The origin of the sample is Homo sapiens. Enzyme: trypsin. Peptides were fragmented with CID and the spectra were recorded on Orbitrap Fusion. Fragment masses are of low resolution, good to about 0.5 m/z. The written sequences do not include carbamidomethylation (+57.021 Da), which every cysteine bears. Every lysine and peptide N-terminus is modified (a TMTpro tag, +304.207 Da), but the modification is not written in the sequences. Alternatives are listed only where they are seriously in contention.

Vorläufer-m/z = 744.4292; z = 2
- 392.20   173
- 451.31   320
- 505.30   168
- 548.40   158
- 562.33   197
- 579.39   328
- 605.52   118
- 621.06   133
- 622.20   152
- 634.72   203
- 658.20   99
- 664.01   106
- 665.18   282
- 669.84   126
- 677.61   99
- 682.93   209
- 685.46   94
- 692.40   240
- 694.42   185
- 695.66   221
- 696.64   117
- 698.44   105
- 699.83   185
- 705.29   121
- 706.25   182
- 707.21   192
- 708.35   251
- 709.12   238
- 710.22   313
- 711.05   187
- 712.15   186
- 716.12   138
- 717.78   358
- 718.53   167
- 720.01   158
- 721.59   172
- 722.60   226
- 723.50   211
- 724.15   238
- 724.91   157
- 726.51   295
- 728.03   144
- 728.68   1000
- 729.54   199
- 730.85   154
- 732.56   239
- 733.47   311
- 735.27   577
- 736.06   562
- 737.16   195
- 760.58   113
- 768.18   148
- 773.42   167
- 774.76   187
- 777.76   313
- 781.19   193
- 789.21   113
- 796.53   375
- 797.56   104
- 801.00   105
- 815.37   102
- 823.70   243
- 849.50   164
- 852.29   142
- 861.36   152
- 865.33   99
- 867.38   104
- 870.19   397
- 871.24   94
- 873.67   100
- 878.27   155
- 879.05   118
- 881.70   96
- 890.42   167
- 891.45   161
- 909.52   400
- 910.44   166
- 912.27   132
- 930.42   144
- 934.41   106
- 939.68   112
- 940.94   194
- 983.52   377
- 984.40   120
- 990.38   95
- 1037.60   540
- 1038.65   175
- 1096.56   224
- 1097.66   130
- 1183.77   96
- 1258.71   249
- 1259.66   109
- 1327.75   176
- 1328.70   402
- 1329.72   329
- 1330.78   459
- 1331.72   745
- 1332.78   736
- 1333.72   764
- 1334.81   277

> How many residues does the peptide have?
7 residues in total.

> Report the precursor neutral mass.
With 1.00728 as the proton mass, (m/z − 1.00728) × 2 = 1486.844 Da.

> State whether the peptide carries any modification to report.
No reportable modification.

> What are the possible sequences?
SICMIQK 0.95

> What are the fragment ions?
392.20 (b1), 451.31 (y1), 505.30 (b2), 562.33 (y2-NH3), 579.39 (y2), 692.40 (y3), 735.27 (precursor-H2O^2+), 796.53 (b4), 797.56 (b4 isotope), 909.52 (b5), 910.44 (b5 isotope), 983.52 (y5), 984.40 (y5 isotope), 1037.60 (b6), 1038.65 (b6 isotope), 1096.56 (y6), 1097.66 (y6 isotope)

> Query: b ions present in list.
b1, b2, b4, b5 and b6.

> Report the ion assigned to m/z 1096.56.
The peak at m/z 1096.56 is assigned to y6, which represents the last 6 residues (ICMIQK), charge 1+.